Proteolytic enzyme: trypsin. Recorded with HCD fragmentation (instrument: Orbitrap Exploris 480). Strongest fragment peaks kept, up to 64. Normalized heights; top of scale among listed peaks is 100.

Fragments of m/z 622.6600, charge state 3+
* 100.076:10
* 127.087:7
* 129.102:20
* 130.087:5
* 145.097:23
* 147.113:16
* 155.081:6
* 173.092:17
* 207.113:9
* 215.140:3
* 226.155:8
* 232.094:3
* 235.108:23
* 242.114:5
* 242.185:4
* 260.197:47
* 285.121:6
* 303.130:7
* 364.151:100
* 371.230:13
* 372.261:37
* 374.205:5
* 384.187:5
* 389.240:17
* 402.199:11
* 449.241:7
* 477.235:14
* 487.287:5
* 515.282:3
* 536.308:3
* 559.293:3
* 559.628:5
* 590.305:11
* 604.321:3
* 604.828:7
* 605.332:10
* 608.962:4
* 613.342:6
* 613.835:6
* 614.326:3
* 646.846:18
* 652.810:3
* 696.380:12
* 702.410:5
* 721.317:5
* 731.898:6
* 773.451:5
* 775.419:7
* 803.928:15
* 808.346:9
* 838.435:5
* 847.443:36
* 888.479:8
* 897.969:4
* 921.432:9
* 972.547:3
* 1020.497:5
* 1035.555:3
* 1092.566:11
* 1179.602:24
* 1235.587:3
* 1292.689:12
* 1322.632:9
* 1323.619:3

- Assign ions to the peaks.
  129.102 y1-H2O
130.087 y1-NH3
145.097 a2
147.113 y1
155.081 b2-H2O
173.092 b2
226.155 int PK
232.094 int SGS
242.114 b3-H2O
303.130 int SGSA
371.230 int SAVI
372.261 y3
402.199 int DASK
487.287 y4
590.305 y11++
646.846 y12++
696.380 y13++
702.410 y6
731.898 y14++
773.451 y7
775.419 y15++
803.928 y16++
838.435 y17-H2O++
847.443 y17++
888.479 y8
897.969 y18++
1035.555 y9
1092.566 y10
1179.602 y11
1292.689 y12

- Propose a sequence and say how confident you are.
  ATSGSAVISGFDASKDPKK, probability 0.99

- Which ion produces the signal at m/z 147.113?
  The ion y1 accounts for m/z 147.113: the last residue (K), charge 1+.

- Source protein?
  ABC transporter ATP binding protein family member (MMP0167, Q6M0V1, Methanococcus maripaludis), residues 55 to 73.

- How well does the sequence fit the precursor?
  The theoretical value, m/z 622.6583, yields a relative error of +2.7 ppm.